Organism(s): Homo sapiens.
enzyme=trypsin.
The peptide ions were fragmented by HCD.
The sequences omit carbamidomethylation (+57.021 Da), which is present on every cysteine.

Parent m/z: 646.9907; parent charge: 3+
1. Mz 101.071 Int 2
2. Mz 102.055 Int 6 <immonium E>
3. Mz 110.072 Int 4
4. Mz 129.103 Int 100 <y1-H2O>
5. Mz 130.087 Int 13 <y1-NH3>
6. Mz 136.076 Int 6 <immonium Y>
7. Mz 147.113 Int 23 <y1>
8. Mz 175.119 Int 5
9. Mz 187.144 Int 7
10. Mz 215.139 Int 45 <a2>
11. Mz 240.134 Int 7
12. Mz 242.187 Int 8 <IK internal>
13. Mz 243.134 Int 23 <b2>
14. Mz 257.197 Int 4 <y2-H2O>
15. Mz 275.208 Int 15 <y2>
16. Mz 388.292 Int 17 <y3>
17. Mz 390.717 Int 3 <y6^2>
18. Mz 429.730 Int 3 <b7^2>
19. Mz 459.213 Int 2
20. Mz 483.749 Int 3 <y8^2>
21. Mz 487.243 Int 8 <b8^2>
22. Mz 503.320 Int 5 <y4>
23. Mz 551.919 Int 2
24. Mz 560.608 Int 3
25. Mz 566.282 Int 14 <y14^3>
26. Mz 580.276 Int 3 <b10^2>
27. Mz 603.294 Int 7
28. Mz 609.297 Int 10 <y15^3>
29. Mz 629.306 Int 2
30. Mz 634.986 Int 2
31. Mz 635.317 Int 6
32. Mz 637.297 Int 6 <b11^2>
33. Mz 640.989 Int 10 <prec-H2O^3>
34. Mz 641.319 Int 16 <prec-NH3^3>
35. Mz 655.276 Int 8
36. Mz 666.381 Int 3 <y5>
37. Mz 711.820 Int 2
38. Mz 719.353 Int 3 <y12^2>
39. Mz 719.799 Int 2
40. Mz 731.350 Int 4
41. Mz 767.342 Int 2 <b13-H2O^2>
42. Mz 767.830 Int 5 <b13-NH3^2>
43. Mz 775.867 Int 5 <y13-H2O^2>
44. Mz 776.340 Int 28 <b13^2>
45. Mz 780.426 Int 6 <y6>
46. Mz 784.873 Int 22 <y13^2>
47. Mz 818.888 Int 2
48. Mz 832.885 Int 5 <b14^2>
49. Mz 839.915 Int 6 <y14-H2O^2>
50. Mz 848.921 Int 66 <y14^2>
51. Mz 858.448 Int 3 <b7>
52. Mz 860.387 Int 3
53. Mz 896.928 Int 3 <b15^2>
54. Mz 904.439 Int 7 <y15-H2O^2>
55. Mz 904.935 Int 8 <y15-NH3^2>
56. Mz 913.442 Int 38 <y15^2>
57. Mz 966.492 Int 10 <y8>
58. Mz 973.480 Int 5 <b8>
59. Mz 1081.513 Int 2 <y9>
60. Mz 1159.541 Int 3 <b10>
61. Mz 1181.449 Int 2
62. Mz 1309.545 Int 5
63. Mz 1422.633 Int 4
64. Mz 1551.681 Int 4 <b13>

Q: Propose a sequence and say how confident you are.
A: IEKMRAEDGENYDIKK 0.99